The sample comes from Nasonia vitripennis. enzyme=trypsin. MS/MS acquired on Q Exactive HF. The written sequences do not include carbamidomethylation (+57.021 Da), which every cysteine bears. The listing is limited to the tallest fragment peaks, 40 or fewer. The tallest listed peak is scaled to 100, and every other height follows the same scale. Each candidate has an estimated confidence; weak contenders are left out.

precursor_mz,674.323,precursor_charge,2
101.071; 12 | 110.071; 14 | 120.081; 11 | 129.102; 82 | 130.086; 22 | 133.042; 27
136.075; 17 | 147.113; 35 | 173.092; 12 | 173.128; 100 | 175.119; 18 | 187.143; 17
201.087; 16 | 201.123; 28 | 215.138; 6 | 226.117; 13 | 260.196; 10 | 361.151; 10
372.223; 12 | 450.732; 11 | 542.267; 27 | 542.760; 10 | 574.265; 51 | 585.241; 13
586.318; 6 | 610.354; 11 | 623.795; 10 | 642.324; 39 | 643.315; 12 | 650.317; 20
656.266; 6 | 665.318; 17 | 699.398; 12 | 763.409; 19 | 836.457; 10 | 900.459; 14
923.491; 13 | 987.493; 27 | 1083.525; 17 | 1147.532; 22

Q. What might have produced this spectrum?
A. TVCSHIENM[Oxidation]LK
Reliability: very strong

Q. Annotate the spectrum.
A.
- 110.071: H immonium
- 129.102: y1-H2O
- 130.086: y1-NH3
- 133.042: C(cam) immonium
- 147.113: y1
- 173.128: a2
- 201.123: b2
- 260.196: y2
- 361.151: b3
- 450.732: y7 2+
- 542.267: y9-CH4SO 2+
- 574.265: y9 2+
- 585.241: b5
- 586.318: y5-CH4SO
- 623.795: y10 2+
- 642.324: parent-CH4SO 2+
- 650.317: y5
- 665.318: parent-H2O 2+
- 699.398: y6-CH4SO
- 763.409: y6
- 836.457: y7-CH4SO
- 900.459: y7
- 923.491: y8-CH4SO
- 987.493: y8
- 1083.525: y9-CH4SO
- 1147.532: y9